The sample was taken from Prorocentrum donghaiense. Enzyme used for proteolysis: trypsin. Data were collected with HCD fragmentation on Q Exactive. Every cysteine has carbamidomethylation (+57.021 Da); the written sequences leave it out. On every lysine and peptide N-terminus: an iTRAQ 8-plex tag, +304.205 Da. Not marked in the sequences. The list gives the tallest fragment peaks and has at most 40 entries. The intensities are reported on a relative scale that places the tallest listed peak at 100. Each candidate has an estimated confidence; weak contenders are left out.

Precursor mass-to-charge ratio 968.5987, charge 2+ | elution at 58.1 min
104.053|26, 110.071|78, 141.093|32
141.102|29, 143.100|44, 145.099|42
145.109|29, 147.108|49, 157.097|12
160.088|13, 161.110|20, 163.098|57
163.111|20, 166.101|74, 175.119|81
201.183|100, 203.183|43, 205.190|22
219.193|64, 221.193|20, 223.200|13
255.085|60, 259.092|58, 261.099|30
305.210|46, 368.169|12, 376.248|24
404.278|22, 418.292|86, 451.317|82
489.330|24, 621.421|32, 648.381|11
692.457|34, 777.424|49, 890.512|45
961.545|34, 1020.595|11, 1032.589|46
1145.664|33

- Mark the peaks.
  451.32: y1 +K, 621.42: y3 +GI, 692.46: y4 +A, 418.29: b1 +L, 648.38: b3 +TE, 777.42: b4 +E, 890.51: b5 +I, 961.55: b6 +A, 1032.59: b7 +A, 1145.66: b8 +L, 305.21: intact tag

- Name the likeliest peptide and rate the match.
  LTEEIAALVAGIK, 99%

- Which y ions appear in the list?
  y1, y3 and y4.